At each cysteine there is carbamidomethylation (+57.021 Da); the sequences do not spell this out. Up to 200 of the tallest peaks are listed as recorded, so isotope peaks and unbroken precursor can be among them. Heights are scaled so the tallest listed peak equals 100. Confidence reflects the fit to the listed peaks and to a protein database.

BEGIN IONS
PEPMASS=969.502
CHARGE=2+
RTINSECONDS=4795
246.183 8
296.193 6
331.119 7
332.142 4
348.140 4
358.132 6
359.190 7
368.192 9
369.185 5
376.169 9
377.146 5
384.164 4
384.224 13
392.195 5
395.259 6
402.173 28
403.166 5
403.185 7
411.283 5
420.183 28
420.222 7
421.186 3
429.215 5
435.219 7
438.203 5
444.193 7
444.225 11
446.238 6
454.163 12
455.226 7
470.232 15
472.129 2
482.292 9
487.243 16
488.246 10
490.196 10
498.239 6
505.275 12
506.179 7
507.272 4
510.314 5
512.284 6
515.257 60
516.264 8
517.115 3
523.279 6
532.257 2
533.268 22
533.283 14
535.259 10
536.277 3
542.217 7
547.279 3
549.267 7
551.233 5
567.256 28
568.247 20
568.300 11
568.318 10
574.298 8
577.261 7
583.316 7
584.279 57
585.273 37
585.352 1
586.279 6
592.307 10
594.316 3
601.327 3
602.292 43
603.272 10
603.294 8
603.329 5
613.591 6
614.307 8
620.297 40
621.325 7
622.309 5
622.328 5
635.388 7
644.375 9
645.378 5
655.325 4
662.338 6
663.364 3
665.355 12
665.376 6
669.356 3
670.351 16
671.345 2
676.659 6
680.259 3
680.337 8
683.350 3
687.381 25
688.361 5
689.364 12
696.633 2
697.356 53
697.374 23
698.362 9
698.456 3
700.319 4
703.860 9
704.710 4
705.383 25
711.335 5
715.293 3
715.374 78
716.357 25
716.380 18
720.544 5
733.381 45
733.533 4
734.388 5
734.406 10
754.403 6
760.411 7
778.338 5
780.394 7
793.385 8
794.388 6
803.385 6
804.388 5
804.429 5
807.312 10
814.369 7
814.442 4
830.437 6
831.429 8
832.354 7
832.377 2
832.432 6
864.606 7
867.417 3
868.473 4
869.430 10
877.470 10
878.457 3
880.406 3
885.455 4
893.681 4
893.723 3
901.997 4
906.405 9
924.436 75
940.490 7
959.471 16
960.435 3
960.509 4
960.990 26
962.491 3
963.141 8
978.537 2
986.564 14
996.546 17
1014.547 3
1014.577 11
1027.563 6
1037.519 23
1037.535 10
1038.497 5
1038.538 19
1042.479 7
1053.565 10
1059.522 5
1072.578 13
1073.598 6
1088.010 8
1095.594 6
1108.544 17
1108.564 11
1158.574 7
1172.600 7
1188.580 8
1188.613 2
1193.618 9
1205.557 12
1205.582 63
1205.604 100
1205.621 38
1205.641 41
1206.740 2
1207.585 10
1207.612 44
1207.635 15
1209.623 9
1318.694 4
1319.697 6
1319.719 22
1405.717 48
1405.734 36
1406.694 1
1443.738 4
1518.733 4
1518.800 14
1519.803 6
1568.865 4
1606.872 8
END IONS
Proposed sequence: ANFSISLPALGSDQYQVK (0.99)
PTMs: none
Share of listed intensity explained: 35%
Bond coverage: 11 of 17
Observed mass: 1936.989 Da
Order not fixed by the main ion series: A1-S4, Q14-Q16, V17-K18
Ion assignments: {"246.18": "y2", "665.36": "y5", "780.39": "y6", "867.42": "y7", "924.44": "y8", "1037.52": "y9", "1108.56": "y10", "1205.62": "y11", "1318.69": "y12", "1405.73": "y13", "1518.80": "y14", "420.18": "b4", "533.27": "b5", "620.30": "b6", "733.38": "b7", "830.44": "b8", "1014.58": "b10", "1188.58": "y11-NH3", "402.17": "b4-H2O", "403.17": "b4-NH3", "515.26": "b5-H2O", "602.29": "b6-H2O", "603.27": "b6-NH3", "715.37": "b7-H2O", "716.36": "b7-NH3", "996.55": "b10-H2O", "1053.57": "b11-H2O", "505.28": "a5", "592.31": "a6", "705.38": "a7", "986.56": "a10", "960.51": "precursor-H2O++", "960.99": "precursor-NH3++", "435.22": "int FSIS", "421.19": "b4 isotope", "516.26": "b5-H2O isotope", "603.29": "b6-H2O isotope", "716.38": "b7-H2O isotope", "734.39": "b7 isotope", "1319.70": "y12 isotope", "1519.80": "y14 isotope"}

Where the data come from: Enzyme used for proteolysis: trypsin. Data were collected on timsTOF Pro.